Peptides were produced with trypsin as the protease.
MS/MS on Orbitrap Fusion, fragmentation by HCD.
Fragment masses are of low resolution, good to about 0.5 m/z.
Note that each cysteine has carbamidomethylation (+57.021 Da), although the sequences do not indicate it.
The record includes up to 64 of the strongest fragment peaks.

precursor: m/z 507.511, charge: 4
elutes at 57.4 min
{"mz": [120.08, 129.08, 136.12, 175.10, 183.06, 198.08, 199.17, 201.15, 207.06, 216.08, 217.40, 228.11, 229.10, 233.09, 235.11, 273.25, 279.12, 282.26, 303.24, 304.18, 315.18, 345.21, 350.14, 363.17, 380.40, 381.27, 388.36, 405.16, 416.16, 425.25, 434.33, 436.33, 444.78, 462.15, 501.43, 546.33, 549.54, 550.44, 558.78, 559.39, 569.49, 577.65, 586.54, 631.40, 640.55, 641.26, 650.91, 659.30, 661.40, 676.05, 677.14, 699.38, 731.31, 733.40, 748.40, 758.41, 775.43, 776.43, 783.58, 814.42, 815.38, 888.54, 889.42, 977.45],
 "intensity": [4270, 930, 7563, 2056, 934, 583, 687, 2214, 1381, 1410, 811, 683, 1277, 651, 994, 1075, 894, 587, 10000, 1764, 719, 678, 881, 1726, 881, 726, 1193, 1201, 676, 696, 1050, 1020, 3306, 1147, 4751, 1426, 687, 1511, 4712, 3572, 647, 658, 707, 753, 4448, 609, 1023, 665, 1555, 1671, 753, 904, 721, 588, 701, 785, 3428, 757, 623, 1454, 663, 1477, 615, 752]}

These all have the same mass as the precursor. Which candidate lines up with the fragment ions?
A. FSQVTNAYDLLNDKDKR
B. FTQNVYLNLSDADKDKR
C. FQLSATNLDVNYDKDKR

The peptide is FSQVTNAYDLLNDKDKR (A). Per candidate, the matched b and y ions number 20 for A, 9 for B and 7 for C.

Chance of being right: 0.99
Fragment annotation:
120.08	imm. F
136.12	imm. Y
175.10	y1+
207.06	a2+
235.11	b2+
303.24	y2+
345.21	b3-H2O+
363.17	b3+
388.36	y6++
444.78	y7++
462.15	b4+
501.43	y8++
546.33	y4+
558.78	y9++
631.40	y10-H2O++
640.55	y10++
659.30	b6-H2O+
661.40	y5+
676.05	y11++
731.31	b7-NH3+
748.40	b7+
758.41	y6-NH3+
775.43	y6+
776.43	y6+ iso1
783.58	y13++
888.54	y7+
889.42	y7+ iso1